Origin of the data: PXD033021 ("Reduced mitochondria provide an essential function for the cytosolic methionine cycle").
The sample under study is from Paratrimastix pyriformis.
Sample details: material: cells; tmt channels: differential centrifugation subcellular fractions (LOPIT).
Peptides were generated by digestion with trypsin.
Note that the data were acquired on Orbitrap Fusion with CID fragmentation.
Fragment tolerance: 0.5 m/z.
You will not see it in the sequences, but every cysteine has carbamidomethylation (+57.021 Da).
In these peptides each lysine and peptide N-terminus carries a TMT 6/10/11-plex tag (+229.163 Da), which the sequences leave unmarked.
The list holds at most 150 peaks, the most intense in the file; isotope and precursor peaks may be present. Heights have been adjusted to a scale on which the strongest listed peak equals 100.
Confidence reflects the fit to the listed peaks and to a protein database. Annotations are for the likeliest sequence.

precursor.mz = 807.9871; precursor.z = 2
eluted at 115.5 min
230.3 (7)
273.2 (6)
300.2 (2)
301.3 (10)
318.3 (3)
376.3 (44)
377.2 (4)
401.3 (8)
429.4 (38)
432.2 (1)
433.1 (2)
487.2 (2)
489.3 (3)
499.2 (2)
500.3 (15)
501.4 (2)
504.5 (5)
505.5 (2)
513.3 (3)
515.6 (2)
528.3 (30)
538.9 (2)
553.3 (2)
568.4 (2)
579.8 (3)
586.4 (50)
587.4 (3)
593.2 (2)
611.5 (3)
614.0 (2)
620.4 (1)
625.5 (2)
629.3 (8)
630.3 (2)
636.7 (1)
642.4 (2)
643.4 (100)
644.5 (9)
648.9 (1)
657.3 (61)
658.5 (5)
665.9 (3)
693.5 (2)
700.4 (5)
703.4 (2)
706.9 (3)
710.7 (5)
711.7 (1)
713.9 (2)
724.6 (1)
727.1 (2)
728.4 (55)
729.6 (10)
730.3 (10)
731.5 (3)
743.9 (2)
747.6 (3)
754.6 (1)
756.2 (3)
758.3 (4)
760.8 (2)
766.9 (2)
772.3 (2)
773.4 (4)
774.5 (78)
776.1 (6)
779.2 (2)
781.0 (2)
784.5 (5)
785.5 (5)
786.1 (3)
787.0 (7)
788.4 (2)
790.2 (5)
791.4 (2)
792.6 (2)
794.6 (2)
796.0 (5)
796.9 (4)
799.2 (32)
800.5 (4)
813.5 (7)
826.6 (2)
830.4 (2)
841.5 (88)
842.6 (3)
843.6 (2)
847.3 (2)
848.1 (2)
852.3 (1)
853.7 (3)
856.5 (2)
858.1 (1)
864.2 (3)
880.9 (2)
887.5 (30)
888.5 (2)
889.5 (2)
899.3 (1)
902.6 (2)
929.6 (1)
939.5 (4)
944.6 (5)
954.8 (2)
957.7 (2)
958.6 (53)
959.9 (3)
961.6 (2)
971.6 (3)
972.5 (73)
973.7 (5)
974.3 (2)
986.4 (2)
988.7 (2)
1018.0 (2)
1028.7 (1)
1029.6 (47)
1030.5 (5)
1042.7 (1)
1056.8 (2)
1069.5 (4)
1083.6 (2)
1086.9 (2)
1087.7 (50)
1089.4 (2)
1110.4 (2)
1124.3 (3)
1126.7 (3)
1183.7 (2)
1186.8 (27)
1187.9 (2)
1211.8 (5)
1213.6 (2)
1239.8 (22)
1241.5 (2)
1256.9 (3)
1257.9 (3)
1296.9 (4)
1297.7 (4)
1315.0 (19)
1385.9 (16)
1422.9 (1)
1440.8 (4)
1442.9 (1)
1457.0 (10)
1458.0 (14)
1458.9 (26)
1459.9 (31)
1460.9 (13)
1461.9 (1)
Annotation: y1 +K 376.3 | y2 +L 489.3 | y3 +P 586.4 | y4 +G 643.4 | y5 +M 774.5 | y6 +L 887.5 | y7 +A 958.6 | y8 +E 1087.7 | y9 +V 1186.8 | b1 +A 301.3 | b2 +Q 429.4 | b3 +V 528.3 | b4 +E 657.3 | b5 +A 728.4 | b6 +L 841.5 | b7 +M 972.5 | b8 +G 1029.6 | b9 +P 1126.7 | b10 +L 1239.8 | y3-H2O 568.4 | y10-H2O 1296.9 | a1 273.2 | a2 401.3 | a3 500.3 | a4 629.3 | a5 700.4 | a6 813.5 | a7 944.6 | prec-H2O(2+) 799.2 | y1 iso1 377.2 | y3 iso1 587.4 | y4 iso1 644.5 | b4 iso1 658.5 | b5 iso1 729.6 | b6 iso1 842.6 | y6 iso1 888.5 | b7 iso1 973.7 | b8 iso1 1030.5 | y9 iso1 1187.9
Match: AQVEALMGPLK
Match confidence: high
Mods: only the fixed ones
Chemical formula: C67[13C]8H129N15[15N]2O19S
Bonds covered: 10 of 10
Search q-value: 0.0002
Source protein: Alpha-actinin A (PAPYR_10900, A0ABQ8U4V7)
Position in protein: 673-683
Species: Paratrimastix pyriformis
Measured neutral mass: 1613.960 Da
Order not fixed by the main ion series: none